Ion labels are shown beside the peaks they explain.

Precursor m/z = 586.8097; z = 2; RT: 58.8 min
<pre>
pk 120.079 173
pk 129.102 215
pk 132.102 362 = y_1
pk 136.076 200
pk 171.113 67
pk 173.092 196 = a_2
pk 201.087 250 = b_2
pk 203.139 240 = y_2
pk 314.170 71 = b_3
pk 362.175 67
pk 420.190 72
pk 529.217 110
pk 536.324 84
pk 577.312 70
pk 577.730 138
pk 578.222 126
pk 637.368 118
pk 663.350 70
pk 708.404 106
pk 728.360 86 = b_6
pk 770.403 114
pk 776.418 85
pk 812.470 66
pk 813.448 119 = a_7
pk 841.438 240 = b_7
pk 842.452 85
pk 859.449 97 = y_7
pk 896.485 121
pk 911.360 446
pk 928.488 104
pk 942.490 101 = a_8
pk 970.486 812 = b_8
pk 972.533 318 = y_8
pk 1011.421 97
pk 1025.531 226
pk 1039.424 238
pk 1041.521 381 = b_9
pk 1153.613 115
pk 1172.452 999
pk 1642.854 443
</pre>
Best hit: AELERELEAL
P(correct): 99%
Modified residues: none | Mass error: -3.1 ppm | Cleavages seen: 6 of 9 | Protein: Nestin (NES, P48681) | Observed mass: 1171.605 Da | Residues the ladder does not order: A1-E2, E4-E6

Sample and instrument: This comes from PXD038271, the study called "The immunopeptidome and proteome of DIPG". The sample was prepared from Homo sapiens. Conditions of this sample: strain: SU-DIPG35; material: cultured cells; health: diffuse intrinsic pontine glioma; medium: tumor stem medium; extract: HLA-A2 peptide pull-down (BB7.2); method: Q Exactive Plus, nanoLC-MS/MS DDA. Note that the peptides were measured with no protease digestion.